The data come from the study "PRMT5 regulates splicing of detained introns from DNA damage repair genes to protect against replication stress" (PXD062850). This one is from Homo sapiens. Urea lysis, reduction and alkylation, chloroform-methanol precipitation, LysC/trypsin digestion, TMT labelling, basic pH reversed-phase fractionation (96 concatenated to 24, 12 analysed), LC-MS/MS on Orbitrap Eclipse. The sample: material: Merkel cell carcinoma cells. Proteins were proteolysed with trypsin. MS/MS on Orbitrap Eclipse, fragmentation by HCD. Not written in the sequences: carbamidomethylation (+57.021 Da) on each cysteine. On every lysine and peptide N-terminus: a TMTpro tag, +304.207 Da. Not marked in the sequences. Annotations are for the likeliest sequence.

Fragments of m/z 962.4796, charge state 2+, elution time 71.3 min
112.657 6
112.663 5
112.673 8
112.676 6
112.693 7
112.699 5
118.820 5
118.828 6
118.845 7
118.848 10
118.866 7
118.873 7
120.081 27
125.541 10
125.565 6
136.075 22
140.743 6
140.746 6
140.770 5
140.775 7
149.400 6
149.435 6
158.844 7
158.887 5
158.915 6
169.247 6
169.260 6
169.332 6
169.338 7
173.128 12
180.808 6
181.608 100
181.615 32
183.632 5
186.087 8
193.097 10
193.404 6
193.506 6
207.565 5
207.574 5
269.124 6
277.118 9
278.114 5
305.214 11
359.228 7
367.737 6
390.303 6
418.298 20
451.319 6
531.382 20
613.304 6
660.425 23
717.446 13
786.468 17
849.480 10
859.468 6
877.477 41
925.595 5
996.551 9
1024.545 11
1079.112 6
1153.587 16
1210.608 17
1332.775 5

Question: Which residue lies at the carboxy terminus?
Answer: It is phenylalanine (F).

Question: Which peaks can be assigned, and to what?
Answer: {"418.30": "b1", "531.38": "b2", "660.43": "b3", "717.45": "b4", "877.48": "b5", "1024.55": "b6", "1153.59": "b7", "1210.61": "b8", "859.47": "b5-H2O", "390.30": "a1", "849.48": "a5", "996.55": "a6", "120.08": "imm. F", "136.08": "imm. Y", "305.21": "cleaved tag"}

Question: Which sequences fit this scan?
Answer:
1. LIEGCFEGYNATVF [99%]

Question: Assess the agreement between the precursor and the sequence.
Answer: Error in ppm: +2.0 (calculated m/z 962.4777).

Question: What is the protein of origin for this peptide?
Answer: Kinesin-like protein KIF21A (KIF21A, Q7Z4S6), residues 72 to 85.

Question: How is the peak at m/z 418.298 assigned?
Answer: m/z 418.298 is assigned as b1, that is, the first residue (L), charge 1+.

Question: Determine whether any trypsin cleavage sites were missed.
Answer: No missed cleavages.